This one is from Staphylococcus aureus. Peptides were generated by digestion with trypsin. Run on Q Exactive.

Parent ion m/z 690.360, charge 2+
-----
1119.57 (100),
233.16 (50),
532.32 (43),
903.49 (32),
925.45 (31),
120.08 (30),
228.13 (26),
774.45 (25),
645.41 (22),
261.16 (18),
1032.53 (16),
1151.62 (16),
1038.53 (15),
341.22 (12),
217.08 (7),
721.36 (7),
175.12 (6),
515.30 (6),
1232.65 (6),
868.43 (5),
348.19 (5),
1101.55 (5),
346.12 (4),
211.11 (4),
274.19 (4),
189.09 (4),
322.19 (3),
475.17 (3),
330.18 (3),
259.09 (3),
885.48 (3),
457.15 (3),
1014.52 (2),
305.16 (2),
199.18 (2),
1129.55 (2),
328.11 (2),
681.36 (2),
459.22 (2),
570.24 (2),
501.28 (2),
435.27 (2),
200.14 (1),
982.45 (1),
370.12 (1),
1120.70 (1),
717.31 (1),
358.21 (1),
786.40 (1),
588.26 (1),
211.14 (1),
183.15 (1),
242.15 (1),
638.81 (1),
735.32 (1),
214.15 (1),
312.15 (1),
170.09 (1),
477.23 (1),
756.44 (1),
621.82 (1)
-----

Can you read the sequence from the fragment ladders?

The uncharged mass of the precursor at m/z 690.360 (2+) is 1378.705 Da.

y-ion ladder, read starting at the C-terminus, from H2O plus a proton (19.018):
y1 175.12: +156.10 = R
y2 322.19: +147.07 = F
y3 435.27: +113.08 = L/I
y4 532.32: +97.05 = P
y5 645.41: +113.09 = L/I
y6 774.45: +129.04 = E
y7 903.49: +129.04 = E
y8 1032.53: +129.04 = E
y9 1119.57: +87.04 = S
y10 1232.65: +113.08 = L/I
Interval from the last y ion to the full peptide (MH+): 147.06 = F

Series: b; read from: N-terminus; start: a proton (1.007):
b2 261.16: +260.15 = maybe F + L/I; order not shown
b3 348.19: +87.03 = S
b4 477.23: +129.04 = E
b6 735.32: +258.09 = tentatively E + E

The peptide matched here is FLSEEELPIFR; its mass is calculated as 1378.713 Da. The ladders do not distinguish L from I.

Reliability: 0.90
Peaks accounted for: 175.12 [y1], 322.19 [y2], 435.27 [y3], 532.32 [y4], 645.41 [y5], 774.45 [y6], 903.49 [y7], 1032.53 [y8], 1119.57 [y9], 1232.65 [y10], 261.16 [b2], 348.19 [b3], 477.23 [b4], 735.32 [b6], 305.16 [y2-NH3], 515.30 [y4-NH3], 756.44 [y6-H2O], 885.48 [y7-H2O], 1014.52 [y8-H2O], 1101.55 [y9-H2O], 330.18 [b3-H2O], 459.22 [b4-H2O], 588.26 [b5-H2O], 717.31 [b6-H2O], 233.16 [a2], 681.36 [p-H2O++], 183.15 [int(LP-CO)], 189.09 [int(SE-CO)], 211.14 [int(LP)], 217.08 [int(SE)], 259.09 [int(EE)], 328.11 [int(SEE-H2O)], 346.12 [int(SEE)], 358.21 [int(PIF)], 475.17 [int(SEEE)], 120.08 [Imm-F]
Probable second peptide in the scan: VQLIGFGNFEVR/2 at m/z 689.88, with 228.13 [b2], 274.19 [y2], 341.22 [b3], 721.36 [y6], 868.43 [y7], 925.45 [y8], 1038.53 [y9], 1151.62 [y10]